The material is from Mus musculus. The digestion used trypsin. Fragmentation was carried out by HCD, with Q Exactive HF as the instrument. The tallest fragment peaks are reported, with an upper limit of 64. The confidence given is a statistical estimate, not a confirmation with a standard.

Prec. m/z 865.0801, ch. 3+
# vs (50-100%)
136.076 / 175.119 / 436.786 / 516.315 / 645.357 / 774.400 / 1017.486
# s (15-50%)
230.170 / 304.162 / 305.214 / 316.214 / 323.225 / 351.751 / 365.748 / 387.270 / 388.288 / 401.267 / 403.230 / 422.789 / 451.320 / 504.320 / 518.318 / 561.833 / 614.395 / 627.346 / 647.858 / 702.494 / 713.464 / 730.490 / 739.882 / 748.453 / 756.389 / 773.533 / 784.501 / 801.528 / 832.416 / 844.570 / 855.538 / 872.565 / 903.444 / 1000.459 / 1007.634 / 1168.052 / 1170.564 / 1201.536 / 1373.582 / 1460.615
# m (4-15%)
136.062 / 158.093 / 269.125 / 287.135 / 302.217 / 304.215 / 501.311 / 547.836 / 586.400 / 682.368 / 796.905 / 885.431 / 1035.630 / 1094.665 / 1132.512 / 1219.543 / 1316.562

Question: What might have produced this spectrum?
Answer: [TMTpro]-RGLVAAYSGDS[Phospho]DNEEELVER
Assignment confidence: 99%

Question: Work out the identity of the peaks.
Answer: 175.119 is y1+ | 304.162 is y2+ | 403.230 is y3+ | 516.315 is y4+ | 645.357 is y5+ | 774.400 is y6+ | 903.444 is y7+ | 1017.486 is y8+ | 1132.512 is y9+ | 316.214 is b3++ | 730.490 is b4+ | 365.748 is b4++ | 801.528 is b5+ | 401.267 is b5++ | 872.565 is b6+ | 436.786 is b6++ | 1035.630 is b7+ | 518.318 is b7++ | 561.833 is b8++ | 647.858 is b10++ | 158.093 is y1-NH3+ | 287.135 is y2-NH3+ | 627.346 is y5-H2O+ | 756.389 is y6-H2O+ | 885.431 is y7-H2O+ | 1000.459 is y8-NH3+ | 1201.536 is y10-H3PO4+ | 1316.562 is y11-H3PO4+ | 1373.582 is y12-H3PO4+ | 1460.615 is y13-H3PO4+ | 501.311 is b2-NH3+ | 614.395 is b3-NH3+ | 713.464 is b4-NH3+ | 784.501 is b5-NH3+ | 855.538 is b6-NH3+ | 682.368 is b11-H3PO4++ | 739.882 is b12-H3PO4++ | 796.905 is b13-H3PO4++ | 702.494 is a4+ | 773.533 is a5+ | 844.570 is a6+ | 1007.634 is a7+ | 832.416 is prec-H3PO4+++ | 136.076 is Imm-Y | 305.214 is whole tag

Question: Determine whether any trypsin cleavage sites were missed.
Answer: 1 missed: after R1.

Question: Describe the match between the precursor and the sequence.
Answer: We calculate m/z 865.0749, so the error is +6.0 ppm.